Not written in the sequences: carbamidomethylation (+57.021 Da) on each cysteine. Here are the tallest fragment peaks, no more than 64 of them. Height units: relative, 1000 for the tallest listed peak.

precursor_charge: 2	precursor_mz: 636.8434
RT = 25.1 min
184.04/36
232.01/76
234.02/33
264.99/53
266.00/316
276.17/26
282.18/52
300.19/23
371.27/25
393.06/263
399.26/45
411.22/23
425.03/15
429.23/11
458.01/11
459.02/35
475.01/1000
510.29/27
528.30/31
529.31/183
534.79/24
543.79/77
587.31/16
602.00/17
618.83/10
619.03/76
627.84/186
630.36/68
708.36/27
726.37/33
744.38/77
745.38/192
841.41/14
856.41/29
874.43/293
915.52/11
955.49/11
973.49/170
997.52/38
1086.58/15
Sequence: VSIVEDTPGVTR
P(correct): 99%
Other contenders: none found
Formula: C54H93N15O20 | Share of listed intensity explained: 45% | Precursor neutral mass: 1271.672 Da | Order not shown by the fragments: P8-V10, T11-R12
Peak annotations: 874.43 (y8) | 745.38 (y7) | 627.84 (parent-H2O++) | 529.31 (y5) | 973.49 (y9) | 744.38 (b7) | 543.79 (y10++) | 630.36 (y6) | 282.18 (b3-H2O) | 399.26 (b4) | 997.52 (b10) | 726.37 (b7-H2O) | 528.30 (b5) | 856.41 (y8-H2O) | 510.29 (b5-H2O) | 276.17 (y2) | 371.27 (a4) | 534.79 (y10-H2O++) | 300.19 (b3) | 587.31 (y11++) | 1086.58 (y10) | 955.49 (y9-H2O) | 429.23 (int. SIVE)

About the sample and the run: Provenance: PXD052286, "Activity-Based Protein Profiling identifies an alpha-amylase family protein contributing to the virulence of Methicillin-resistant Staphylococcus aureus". The sample is from Staphylococcus aureus. Conditions of this sample: strain: USA300 JE2; material: cells; medium: tryptic soy agar with 100 mM MgCl2; time: 24 h growth; extract: streptavidin enrichment of probe-labelled proteins. Protein digestion was performed with trypsin. Spectra from LTQ Orbitrap, fragmentation method CID.